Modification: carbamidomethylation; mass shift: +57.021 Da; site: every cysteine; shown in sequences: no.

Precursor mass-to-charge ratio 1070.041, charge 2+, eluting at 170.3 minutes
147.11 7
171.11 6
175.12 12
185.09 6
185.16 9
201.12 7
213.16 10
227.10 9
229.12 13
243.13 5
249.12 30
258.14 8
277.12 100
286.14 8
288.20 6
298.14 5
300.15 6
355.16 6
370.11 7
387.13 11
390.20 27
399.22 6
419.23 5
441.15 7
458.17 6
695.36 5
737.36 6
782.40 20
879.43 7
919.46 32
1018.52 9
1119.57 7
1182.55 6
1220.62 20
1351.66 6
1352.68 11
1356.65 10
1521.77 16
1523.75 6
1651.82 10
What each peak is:
147.11,y1 +K
695.36,y6
782.40,y7 +S
1018.52,y9 +VH
1119.57,y10 +T
1351.66,y12 +MT
1521.77,y14 +GL
277.12,b2 +FE
390.20,b3 +I
919.46,b8
1220.62,b11 +TTV
258.14,y2-17
249.12,a2
171.11,internal GL
185.16,internal IV-28
201.12,internal TV
213.16,internal IV
229.12,internal VE
243.13,internal EI
286.14,internal VEG
300.15,internal EGL
399.22,internal IVEG
Proposed peptide: FEIVEGLMTTVHSFTATQK
Conf.: 0.99
Modified residues: none | Monoisotopic mass: 2138.0718 Da | Explained intensity: 72% | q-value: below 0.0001 | Residues the ladder does not order: F1-E2, V4-E5, G6-L7, F14-Q18

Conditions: Organism of origin: Schistosoma mansoni. Recorded for this sample: material: male posterior third (back end); time: adult, 45 days after mouse infection; sex: male. The peptides result from digestion with trypsin.